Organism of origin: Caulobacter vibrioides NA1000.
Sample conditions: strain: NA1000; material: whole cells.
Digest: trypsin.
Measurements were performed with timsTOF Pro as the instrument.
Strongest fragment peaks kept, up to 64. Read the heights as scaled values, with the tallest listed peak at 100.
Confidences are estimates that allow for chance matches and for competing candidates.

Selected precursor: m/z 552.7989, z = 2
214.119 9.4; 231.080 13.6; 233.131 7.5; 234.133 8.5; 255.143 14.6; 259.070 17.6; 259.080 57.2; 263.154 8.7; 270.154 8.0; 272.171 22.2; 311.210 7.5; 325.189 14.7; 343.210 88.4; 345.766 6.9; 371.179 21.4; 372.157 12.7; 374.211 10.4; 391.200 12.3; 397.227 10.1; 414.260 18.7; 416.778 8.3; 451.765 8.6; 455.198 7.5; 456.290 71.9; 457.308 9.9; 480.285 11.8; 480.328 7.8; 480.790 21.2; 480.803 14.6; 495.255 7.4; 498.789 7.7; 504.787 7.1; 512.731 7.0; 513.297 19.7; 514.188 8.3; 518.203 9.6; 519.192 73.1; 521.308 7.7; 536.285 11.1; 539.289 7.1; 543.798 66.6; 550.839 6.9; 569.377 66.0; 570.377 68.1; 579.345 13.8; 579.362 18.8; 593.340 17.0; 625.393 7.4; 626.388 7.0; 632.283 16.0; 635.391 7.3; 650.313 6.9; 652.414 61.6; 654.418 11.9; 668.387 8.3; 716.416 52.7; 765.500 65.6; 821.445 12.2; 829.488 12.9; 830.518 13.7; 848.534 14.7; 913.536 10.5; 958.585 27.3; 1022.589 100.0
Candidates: {"QM(+15.99)IM(+15.99)ILAPR": 0.99}
Formula: C47H85N13O13S2
Error: +0.1 ppm
Bonds covered: 6 of 8
From protein: Translation initiation factor IF-3 (infC, B8H312)
Taxon: Caulobacter vibrioides
Residues whose order the peaks leave open: Q1-M2, P8-R9
Fragment ions: 272.171: y2+, 343.210: y3+, 456.290: y4+, 569.377: y5+, 716.416: y6+, 829.488: y7+, 255.143: y2-NH3+, 652.414: y6-CH4SO+, 765.500: y7-CH4SO+, 259.070: b2-NH3+, 325.189: b3-CH4SO+, 371.179: b3-H2O+, 372.157: b3-NH3+, 518.203: b4-H2O+, 519.192: b4-NH3+, 632.283: b5-NH3+, 543.798: precursor-H2O++, 374.211: int IM(+15.99)I